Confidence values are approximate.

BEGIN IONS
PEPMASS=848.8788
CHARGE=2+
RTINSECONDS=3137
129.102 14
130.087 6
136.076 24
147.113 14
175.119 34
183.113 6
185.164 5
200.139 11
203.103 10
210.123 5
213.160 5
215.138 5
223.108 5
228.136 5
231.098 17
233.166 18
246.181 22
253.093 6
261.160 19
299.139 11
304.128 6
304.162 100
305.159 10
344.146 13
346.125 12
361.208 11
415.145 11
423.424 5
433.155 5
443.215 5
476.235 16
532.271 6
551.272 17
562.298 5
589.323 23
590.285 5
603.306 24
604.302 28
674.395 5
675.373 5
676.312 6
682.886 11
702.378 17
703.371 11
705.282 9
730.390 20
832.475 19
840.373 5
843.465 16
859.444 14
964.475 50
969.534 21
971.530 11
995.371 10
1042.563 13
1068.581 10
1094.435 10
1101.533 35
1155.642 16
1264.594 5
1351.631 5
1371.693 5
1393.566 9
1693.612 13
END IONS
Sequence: TEDSYHDFVALDER
Estimated confidence: 0.99
Mods: none; Elemental formula: C73H105N19O28; Theoretical neutral mass: 1695.7376 Da; Precursor mass error: +3.2 ppm; Cleavages seen: 10 of 13; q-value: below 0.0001; From protein: Protein yellow (y, P09957); Residues: 289-302; Observed mass: 1695.743 Da; Order taken from the database: T1-E2, D7-F8, L11-D12
Fragment ions: imm(Y) 136.076, y1 175.119, a2 203.103, b2 231.098, HD internal 253.093, y2 304.162, b3 346.125, b4-18 415.145, b4 433.155, y4 532.271, y9^2+ 551.272, y5 603.306, y11^2+ 676.312, y6 702.378, precursor-17^2+ 840.373, y8 964.475, b8 995.371, b9 1094.435, y9 1101.533, y10 1264.594, y11 1351.631

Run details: Organism: Drosophila melanogaster. Recorded for this sample: material: flight muscle. For digestion, trypsin was used. The mass spectrometer used was Q Exactive HF, with HCD as the fragmentation method.